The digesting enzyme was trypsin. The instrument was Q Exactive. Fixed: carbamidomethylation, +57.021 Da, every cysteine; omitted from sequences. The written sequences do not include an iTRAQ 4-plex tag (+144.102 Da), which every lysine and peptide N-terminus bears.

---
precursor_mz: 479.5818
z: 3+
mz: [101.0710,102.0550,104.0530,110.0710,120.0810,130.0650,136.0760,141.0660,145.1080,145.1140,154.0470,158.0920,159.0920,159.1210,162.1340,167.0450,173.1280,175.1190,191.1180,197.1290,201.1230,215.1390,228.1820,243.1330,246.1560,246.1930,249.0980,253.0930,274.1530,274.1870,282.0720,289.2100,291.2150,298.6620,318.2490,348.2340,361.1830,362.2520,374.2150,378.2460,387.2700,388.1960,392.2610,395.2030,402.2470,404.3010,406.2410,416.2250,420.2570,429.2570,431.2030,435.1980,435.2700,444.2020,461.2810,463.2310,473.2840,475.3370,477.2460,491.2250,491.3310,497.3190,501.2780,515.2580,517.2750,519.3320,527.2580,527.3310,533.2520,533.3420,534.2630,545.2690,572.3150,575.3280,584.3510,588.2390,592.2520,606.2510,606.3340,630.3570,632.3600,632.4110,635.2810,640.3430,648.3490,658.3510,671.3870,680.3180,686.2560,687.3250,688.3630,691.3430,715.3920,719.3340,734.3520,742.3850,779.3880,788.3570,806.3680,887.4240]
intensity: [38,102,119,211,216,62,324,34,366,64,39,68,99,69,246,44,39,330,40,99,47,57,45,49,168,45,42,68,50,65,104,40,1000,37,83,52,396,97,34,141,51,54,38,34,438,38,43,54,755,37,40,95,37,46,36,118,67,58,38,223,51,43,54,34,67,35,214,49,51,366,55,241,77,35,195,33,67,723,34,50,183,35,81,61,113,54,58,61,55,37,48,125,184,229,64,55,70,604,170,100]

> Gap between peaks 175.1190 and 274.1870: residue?
Observed difference: 99.0680. Matching residue: valine (V). Residue mass: 99.0684.

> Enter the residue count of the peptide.
12 residues.

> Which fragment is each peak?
{"b2": 361.1830, "cleaved tag": 145.1080, "y1": 175.1190, "b4": 545.2690, "b4-H2O": 527.2580, "y7-CH4SO": 715.3920, "y6": 632.3600, "b1": 246.1560, "immonium M": 104.0530, "y7": 779.3880, "y1-NH3": 158.0920, "a4": 517.2750, "y2": 274.1870, "b5-H2O": 640.3430, "b5": 658.3510, "y3": 387.2700, "a5": 630.3570, "y5": 575.3280}

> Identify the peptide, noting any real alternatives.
{"TDPSIM[Oxidation]GGMIVR": 0.85, "TDPSIMGGM[Oxidation]IVR": 0.15}

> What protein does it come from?
ATP synthase peripheral stalk subunit OSCP, mitochondrial (Atp5po, Q9DB20), residues 177 to 188.

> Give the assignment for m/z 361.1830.
At m/z 361.1830 the ion is b2, which denotes the first 2 residues (TD), charge 1+.